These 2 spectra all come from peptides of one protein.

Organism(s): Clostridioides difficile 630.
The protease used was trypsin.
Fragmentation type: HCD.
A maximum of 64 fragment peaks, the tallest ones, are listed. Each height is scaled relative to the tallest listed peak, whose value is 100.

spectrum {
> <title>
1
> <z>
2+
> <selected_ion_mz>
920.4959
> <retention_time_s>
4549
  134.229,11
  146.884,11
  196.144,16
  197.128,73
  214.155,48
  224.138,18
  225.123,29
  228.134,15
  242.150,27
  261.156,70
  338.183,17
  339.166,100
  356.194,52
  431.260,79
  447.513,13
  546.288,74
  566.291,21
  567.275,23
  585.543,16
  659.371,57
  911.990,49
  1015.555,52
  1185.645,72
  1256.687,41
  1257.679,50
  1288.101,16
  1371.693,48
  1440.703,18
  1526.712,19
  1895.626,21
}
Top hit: QLNLDAGIENIIDGLGGK (confident)
Assigned peaks: 261.156: y3, 431.260: y5, 546.288: y6, 659.371: y7, 1185.645: y12, 1256.687: y13, 242.150: b2, 356.194: b3, 224.138: b2-H2O, 225.123: b2-NH3, 338.183: b3-H2O, 339.166: b3-NH3, 566.291: b5-H2O, 567.275: b5-NH3, 214.155: a2, 228.134: int. LN

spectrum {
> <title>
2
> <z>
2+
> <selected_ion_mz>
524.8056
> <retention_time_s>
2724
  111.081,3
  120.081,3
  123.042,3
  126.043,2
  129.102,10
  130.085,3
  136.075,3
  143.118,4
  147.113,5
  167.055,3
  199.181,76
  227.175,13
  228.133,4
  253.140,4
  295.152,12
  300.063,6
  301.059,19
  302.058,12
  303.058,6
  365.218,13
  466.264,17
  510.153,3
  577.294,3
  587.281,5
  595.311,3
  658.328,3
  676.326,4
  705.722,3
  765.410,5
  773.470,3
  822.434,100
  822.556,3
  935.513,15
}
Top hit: LLGGLETFAK (confident)
Assigned peaks: 147.113: y1, 365.218: y3, 466.264: y4, 595.311: y5, 765.410: y7, 822.434: y8, 935.513: y9, 227.175: b2, 129.102: y1-H2O, 130.085: y1-NH3, 577.294: y5-H2O, 199.181: a2, 228.133: int. LGG, 120.081: imm. F

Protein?
PTS system, glucose-like IIBC component (CD630_25100, Q182J8).

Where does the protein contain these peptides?
LLGGLETFAK (5-14), QLNLDAGIENIIDGLGGK (434-451).

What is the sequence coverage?
Sequence coverage is 5% (28 of 516 residues).